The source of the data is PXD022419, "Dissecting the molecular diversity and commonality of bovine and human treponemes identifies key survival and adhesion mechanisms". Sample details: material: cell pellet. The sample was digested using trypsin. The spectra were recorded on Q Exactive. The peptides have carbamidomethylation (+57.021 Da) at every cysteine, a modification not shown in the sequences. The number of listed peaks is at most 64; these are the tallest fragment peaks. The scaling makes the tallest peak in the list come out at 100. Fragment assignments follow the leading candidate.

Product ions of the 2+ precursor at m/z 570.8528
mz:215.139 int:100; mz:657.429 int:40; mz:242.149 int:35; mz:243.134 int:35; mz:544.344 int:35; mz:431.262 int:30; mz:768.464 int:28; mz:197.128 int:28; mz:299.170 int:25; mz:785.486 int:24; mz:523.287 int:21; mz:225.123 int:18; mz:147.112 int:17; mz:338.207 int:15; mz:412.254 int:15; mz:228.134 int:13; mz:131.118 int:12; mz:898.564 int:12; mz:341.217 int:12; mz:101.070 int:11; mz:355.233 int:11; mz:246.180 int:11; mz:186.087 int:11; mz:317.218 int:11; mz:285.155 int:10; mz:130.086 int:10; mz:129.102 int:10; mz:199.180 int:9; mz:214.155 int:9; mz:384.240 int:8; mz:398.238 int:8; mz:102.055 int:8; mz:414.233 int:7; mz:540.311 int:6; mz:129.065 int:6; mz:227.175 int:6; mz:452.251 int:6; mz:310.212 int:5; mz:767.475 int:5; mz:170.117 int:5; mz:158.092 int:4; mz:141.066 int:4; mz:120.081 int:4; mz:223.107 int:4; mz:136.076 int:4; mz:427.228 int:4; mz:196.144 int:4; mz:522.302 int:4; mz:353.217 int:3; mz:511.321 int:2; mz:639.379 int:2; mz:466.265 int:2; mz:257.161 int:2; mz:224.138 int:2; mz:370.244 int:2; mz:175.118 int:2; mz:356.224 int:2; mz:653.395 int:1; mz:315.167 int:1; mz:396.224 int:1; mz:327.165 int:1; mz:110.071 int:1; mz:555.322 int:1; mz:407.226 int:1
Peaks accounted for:
- y(1) +K, 147.112
- y(2) +V, 246.180
- y(3) +A, 317.218
- y(4) +N, 431.262
- y(5) +I, 544.344
- y(6) +I, 657.429
- y(7) +Q, 785.486
- y(8) +L, 898.564
- b(2) +EL, 243.134
- y(1)-H2O, 129.102
- y(1)-NH3, 130.086
- y(4)-NH3, 414.233
- y(7)-NH3, 768.464
- b(2)-H2O, 225.123
- b(3)-H2O, 338.207
- b(4)-H2O, 466.265
- a(1), 102.055
- a(2), 215.139
- int NA-CO, 158.092
- int NA, 186.087
- int LL-CO, 199.180
- int LQ-CO, 214.155
- int LL, 227.175
- int IN, 228.134
- int LQ, 242.149
- int NAV, 285.155
- int INA, 299.170
- int IIN, 341.217
- int LLQ, 355.233
- int INAV, 398.238
- int IINA, 412.254
- imm Q, 101.070
Peptide call: ELLQIINAVK - secure
Elemental formula: C52H93N13O15 | Precursor error: -0.3 ppm | Intensity explained: 79% | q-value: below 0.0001 | Protein match: 4Fe-4S ferredoxin-type domain-containing protein (HMPREF9195_02062, A0AA87TFS3) | Residues: 993-1002 | Order not fixed by the main ion series: E1-L2